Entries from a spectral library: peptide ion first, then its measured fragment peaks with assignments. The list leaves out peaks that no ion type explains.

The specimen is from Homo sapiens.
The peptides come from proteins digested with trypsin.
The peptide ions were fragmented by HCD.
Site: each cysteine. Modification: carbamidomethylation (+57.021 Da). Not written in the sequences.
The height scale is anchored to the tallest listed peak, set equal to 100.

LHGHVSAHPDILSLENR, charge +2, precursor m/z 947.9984
Peak: 110.072, Intensity: 9 "immonium H"
Peak: 175.120, Intensity: 31 "y1"
Peak: 251.151, Intensity: 27 "b2"
Peak: 289.163, Intensity: 28 "y2"
Peak: 308.172, Intensity: 11 "b3"
Peak: 417.236, Intensity: 8 "a4"
Peak: 445.233, Intensity: 33 "b4"
Peak: 516.307, Intensity: 8 "a5"
Peak: 544.302, Intensity: 41 "b5"
Peak: 618.321, Intensity: 9 "y5"
Peak: 702.371, Intensity: 27 "b7"
Peak: 794.420, Intensity: 26 "y14^2"
Peak: 811.436, Intensity: 11 "a8"
Peak: 822.931, Intensity: 36 "y15^2"
Peak: 839.431, Intensity: 59 "b8"
Peak: 844.492, Intensity: 13 "y7"
Peak: 891.459, Intensity: 10 "y16^2"
Peak: 891.962, Intensity: 13 "y16^2 isotope"
Peak: 938.999, Intensity: 9 "prec-18^2"
Peak: 939.491, Intensity: 31 "prec-17^2"
Peak: 1056.571, Intensity: 100 "y9"
Peak: 1193.634, Intensity: 30 "y10"
Peak: 1264.669, Intensity: 13 "y11"
Peak: 1351.700, Intensity: 63 "y12"
Estimated probability: 99%